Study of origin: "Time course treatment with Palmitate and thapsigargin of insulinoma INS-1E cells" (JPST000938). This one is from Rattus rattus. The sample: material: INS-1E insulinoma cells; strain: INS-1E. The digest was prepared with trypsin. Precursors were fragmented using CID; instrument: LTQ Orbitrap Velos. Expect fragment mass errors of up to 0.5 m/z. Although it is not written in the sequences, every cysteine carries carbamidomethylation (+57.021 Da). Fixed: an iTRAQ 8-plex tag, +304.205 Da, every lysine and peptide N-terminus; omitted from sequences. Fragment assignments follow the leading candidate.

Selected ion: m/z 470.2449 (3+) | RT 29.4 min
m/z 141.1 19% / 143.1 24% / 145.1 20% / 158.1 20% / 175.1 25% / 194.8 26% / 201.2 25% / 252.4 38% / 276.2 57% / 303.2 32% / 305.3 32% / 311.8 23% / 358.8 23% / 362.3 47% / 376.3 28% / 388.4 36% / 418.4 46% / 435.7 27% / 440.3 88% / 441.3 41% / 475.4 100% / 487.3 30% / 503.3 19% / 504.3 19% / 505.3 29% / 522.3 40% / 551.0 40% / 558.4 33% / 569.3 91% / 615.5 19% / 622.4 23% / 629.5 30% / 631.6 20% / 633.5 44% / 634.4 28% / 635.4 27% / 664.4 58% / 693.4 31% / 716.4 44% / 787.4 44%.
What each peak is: y1-NH3 158.1, y1 175.1, y2 303.2, b3 2+ 311.8, y5 2+ 358.8, b1 362.3, y3 440.3, b2 475.4, y4 569.3, b3 622.4, b4 693.4, y5 716.4, y6 787.4
Matches: {"GLM[+15.9949]AFEHQR": "99%"}
PTMs: oxidation on M3 | Calculated monoisotopic mass: 1407.7236 Da | Precursor mass error: -7.6 ppm | Intensity explained: 41% | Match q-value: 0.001 | Source protein: Glucosidase II alpha subunit (Ganab, D3ZAN3) | Neutral mass: 1407.713 Da | Order not shown by the fragments: none